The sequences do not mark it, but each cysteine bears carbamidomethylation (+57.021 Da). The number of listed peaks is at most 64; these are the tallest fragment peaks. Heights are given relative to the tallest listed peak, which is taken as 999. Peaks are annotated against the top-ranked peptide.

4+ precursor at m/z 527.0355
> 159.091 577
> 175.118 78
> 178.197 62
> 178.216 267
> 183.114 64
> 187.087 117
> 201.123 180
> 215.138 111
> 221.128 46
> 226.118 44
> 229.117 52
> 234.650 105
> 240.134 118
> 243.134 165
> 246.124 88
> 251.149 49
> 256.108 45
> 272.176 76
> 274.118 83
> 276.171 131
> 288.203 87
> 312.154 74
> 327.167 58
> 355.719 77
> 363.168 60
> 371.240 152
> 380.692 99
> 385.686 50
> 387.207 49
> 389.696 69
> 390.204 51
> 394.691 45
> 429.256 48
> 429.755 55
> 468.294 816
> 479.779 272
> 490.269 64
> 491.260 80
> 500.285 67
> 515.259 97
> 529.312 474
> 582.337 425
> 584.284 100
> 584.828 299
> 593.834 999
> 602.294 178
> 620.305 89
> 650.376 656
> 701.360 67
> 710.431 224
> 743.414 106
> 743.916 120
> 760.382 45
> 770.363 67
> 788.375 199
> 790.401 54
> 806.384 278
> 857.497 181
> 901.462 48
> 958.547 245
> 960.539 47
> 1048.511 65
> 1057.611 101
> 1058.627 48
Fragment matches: y1 = 175.118, y3 = 371.240, y4 = 468.294, y4^2 = 234.650, y5 = 582.337, y6 = 710.431, y6^2 = 355.719, y7 = 857.497, y7^2 = 429.256, y8 = 958.547, y8^2 = 479.779, y9 = 1057.611, y9^2 = 529.312, y10^2 = 593.834, y11^2 = 650.376, y12^2 = 743.414, b6 = 620.305, b7 = 806.384, b9 = 1048.511, y10-H2O^2 = 584.828, b2-H2O = 240.134, b3-NH3 = 312.154, b5-H2O = 515.259, b6-H2O = 602.294, b7-H2O = 788.375, b7-H2O^2 = 394.691, b8-H2O = 901.462, int VT-H2O = 183.114, int VT = 201.123, int IE-CO = 215.138, int EV = 229.117, int IE = 243.134, int SW-CO = 246.124, int SW-H2O = 256.108, int SW = 274.118, int FK = 276.171, int AGFS = 363.168, int TFKN = 491.260, imm W = 159.091, y12^2+i = 743.916
ID: EKAGFSWIEVTFKNPPVR
P(correct): 0.99
Error: +1.1 ppm | Explained intensity: 83% | Precursor neutral mass: 2104.113 Da | Order not shown by the fragments: E1-S6, P16-V17

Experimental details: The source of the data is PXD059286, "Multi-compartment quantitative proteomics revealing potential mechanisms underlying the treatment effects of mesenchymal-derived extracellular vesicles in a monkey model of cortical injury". In terms of species, the sample is from Macaca mulatta. Recorded for this sample: material: depleted plasma; health: cortical injury of primary motor cortex; time: 14 days after injury (before second infusion). Protein digestion was performed with trypsin. The fragmentation method was HCD, and the measurements were made on Orbitrap Fusion Lumos.